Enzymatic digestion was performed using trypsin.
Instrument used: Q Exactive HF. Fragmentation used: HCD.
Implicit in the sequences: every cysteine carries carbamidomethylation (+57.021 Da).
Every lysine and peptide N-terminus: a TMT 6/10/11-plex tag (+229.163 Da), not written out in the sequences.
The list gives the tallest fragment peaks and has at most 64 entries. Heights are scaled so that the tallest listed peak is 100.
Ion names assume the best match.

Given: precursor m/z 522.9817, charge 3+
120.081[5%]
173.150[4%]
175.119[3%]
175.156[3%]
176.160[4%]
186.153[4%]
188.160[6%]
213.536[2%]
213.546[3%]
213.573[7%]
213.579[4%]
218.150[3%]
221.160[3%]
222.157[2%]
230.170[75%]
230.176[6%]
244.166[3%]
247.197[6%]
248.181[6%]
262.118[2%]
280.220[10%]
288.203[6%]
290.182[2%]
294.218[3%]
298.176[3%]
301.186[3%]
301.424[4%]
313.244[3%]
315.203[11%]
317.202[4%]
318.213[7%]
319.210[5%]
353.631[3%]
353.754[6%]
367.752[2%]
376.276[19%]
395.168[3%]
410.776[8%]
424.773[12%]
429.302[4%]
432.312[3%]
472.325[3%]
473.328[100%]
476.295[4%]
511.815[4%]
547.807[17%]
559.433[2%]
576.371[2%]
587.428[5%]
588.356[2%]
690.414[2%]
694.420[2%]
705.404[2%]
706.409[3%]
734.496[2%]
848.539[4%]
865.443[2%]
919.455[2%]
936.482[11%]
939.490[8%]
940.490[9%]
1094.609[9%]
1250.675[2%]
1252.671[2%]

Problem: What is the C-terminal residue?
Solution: The residue is lysine (K).

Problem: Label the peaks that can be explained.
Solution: imm F at 120.08, tag ion at 230.17, b1++ at 294.22, b2++ at 367.75, y1+ at 376.28, b3++ at 424.77, y2+ at 473.33, b5++ at 547.81, a1+ at 559.43, b1+ at 587.43, y3+ at 588.36, b2+ at 734.50, b3+ at 848.54, b5+ at 1094.61

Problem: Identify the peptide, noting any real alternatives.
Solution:
- KFNMDPK | 0.99

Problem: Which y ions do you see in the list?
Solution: y1, y2 and y3.

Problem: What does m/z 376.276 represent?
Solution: m/z 376.276 is assigned as y1+, that is, the last residue (K), charge 1+.

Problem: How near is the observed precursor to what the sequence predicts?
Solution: Using the theoretical m/z of 522.9809, one obtains an error of +1.6 ppm.